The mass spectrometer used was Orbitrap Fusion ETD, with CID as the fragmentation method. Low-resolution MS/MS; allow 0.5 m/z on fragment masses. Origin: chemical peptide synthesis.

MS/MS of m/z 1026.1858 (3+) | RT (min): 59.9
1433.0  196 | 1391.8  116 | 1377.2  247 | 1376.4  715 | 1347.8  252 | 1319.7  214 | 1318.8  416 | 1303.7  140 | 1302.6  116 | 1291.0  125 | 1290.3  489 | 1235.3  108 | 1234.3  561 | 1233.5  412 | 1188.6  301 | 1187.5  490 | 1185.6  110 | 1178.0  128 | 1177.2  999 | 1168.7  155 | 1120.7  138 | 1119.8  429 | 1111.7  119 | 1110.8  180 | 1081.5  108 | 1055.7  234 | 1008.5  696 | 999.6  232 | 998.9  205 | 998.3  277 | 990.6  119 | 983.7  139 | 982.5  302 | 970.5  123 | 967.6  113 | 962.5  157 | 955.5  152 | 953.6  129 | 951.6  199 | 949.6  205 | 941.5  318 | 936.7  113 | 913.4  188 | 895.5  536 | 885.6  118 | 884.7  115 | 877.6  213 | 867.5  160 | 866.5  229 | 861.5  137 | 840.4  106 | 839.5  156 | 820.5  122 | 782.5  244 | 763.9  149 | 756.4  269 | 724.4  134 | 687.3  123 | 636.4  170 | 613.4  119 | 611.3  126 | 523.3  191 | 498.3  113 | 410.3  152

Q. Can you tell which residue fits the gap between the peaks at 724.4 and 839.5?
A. The residue matching the gap of 115.1 is aspartate (D), residue mass 115.0.

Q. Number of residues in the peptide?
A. It has 28 residues.

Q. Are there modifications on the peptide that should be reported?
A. No reportable modification.

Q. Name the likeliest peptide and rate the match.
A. PDIGDLLDQLVEEITGSLSGPAKDFYQR
ID confidence: very strong

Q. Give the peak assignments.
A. y4 at 613.4; y9 at 1081.5; y10 at 1168.7; y14(2+) at 763.9; y15(2+) at 820.5; y19(2+) at 1055.7; y20(2+) at 1119.8; y21(2+) at 1177.2; y22(2+) at 1233.5; y23(2+) at 1290.3; y24(2+) at 1347.8; y25(2+) at 1376.4; y26(2+) at 1433.0; b5 at 498.3; b6 at 611.3; b7 at 724.4; b8 at 839.5; b9 at 967.6; y17(2+) or b9-H2O at 949.6; y18(2+) or b19(2+) at 998.9; b8 isotope at 840.4